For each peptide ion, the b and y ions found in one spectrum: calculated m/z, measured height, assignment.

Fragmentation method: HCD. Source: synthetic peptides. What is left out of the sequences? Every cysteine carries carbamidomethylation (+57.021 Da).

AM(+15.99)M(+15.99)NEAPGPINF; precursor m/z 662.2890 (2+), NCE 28
[
• 166.086 → 31 (y1)
• 280.129 → 43 (y2)
• 366.115 → 8 (b3)
• 480.158 → 8 (b4)
• 490.266 → 13 (y4)
• 547.287 → 7 (y5)
• 609.201 → 31 (b5)
• 644.340 → 100 (y6)
• 680.238 → 56 (b6)
• 715.377 → 26 (y7)
• 834.312 → 33 (b8)
• 1044.449 → 20 (b10)
]

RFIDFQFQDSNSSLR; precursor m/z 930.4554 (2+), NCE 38
[
• 175.119 → 56 (y1)
• 288.203 → 8 (y2)
• 304.177 → 7 (b2)
• 375.235 → 5 (y3)
• 417.261 → 13 (b3)
• 462.267 → 6 (y4)
• 532.288 → 100 (b4)
• 576.310 → 5 (y5)
• 663.342 → 83 (y6)
• 679.356 → 11 (b5)
• 743.341 → 3 (b12++)
• 778.369 → 7 (y7)
• 807.415 → 22 (b6)
• 906.428 → 6 (y8)
• 954.483 → 10 (b7)
• 1053.496 → 11 (y9)
• 1082.542 → 7 (b8)
• 1181.555 → 17 (y10)
• 1197.569 → 28 (b9)
• 1284.601 → 4 (b10)
• 1328.623 → 41 (y11)
• 1398.644 → 4 (b11)
• 1443.650 → 6 (y12)
• 1485.676 → 2 (b12)
• 1556.734 → 5 (y13)
• 1572.708 → 2 (b13)
• 1703.802 → 3 (y14)
]

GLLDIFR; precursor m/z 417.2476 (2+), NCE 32
[
• 171.113 → 25 (b2)
• 175.119 → 23 (y1)
• 284.197 → 2 (b3)
• 322.187 → 14 (y2)
• 399.224 → 1 (b4)
• 435.271 → 73 (y3)
• 550.298 → 98 (y4)
• 663.382 → 100 (y5)
]

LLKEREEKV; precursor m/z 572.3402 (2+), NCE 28
[
• 227.175 → 15 (b2)
• 246.181 → 15 (y2)
• 375.224 → 7 (y3)
• 459.256 → 52 (y7++)
• 513.801 → 100 (b8++)
• 515.798 → 39 (y8++)
• 660.367 → 6 (y5)
• 769.457 → 14 (b6)
• 789.410 → 21 (y6)
• 898.499 → 18 (b7)
• 917.505 → 64 (y7)
• 1030.589 → 8 (y8)
]

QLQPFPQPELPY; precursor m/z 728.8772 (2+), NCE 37
[
• 182.081 → 5 (y1)
• 242.150 → 5 (b2)
• 279.134 → 100 (y2)
• 370.208 → 12 (b3)
• 392.218 → 5 (y3)
• 467.261 → 2 (b4)
• 614.330 → 7 (b5)
• 618.313 → 2 (y5)
• 711.382 → 2 (b6)
• 839.441 → 5 (b7)
]

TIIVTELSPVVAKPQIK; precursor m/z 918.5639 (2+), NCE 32
[
• 147.113 → 18 (y1)
• 215.139 → 100 (b2)
• 260.197 → 10 (y2)
• 328.223 → 81 (b3)
• 427.292 → 18 (b4)
• 485.308 → 80 (y4)
• 528.339 → 10 (b5)
• 613.403 → 20 (y5)
• 657.382 → 10 (b6)
• 684.440 → 25 (y6)
• 783.509 → 17 (y7)
• 811.498 → 6 (y15++)
• 857.498 → 6 (b8)
• 979.630 → 86 (y9)
• 1066.662 → 68 (y10)
• 1179.746 → 39 (y11)
• 1308.789 → 20 (y12)
• 1409.836 → 39 (y13)
• 1508.905 → 20 (y14)
]

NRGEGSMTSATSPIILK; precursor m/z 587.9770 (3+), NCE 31
[
• 147.113 → 27 (y1)
• 260.197 → 23 (y2)
• 292.213 → 5 (y5++)
• 366.658 → 3 (b7++)
• 373.281 → 10 (y3)
• 417.182 → 22 (b8++)
• 457.215 → 10 (b4)
• 496.217 → 4 (b10++)
• 514.237 → 11 (b5)
• 546.741 → 3 (b11++)
• 583.418 → 56 (y5)
• 601.269 → 86 (b6)
• 670.450 → 51 (y6)
• 732.309 → 88 (b7)
• 771.497 → 100 (y7)
• 833.357 → 29 (b8)
• 842.535 → 56 (y8)
• 920.389 → 15 (b9)
• 929.567 → 50 (y9)
• 991.426 → 10 (b10)
• 1030.614 → 17 (y10)
]